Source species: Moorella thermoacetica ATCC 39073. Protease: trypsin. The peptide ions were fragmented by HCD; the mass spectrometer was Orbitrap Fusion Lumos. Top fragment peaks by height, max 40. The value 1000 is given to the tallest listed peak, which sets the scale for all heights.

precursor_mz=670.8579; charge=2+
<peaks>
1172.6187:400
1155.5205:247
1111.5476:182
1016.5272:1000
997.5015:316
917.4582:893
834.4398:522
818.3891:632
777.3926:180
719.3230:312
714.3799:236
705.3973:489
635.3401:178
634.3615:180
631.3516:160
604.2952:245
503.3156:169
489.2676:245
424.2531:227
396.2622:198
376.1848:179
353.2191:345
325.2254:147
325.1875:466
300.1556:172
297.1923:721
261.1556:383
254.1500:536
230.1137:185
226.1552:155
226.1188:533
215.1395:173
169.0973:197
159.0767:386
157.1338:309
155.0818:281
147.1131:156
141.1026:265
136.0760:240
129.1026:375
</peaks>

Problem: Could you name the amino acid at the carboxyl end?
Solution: Lysine, K.

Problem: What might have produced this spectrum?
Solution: APGVVVVDDLDNK
Conf.: secure, 99%

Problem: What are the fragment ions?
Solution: 129.1026 y1-H2O, 141.1026 a2, 147.1131 y1, 155.0818 internal-PG, 169.0973 b2, 226.1188 b3, 254.1500 internal-PGV, 261.1556 y2, 297.1923 a4, 325.1875 b4, 353.2191 internal-PGVV, 376.1848 y3, 396.2622 a5, 424.2531 b5, 489.2676 y4, 604.2952 y5, 635.3401 y12^2+, 719.3230 y6, 818.3891 y7, 834.4398 b9-H2O, 917.4582 y8, 1016.5272 y9, 1172.6187 y11

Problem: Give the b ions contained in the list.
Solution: b2, b3, b4 and b5.

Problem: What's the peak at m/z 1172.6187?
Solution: At m/z 1172.6187 the ion is y11, which denotes the last 11 residues (GVVVVDDLDNK), charge 1+.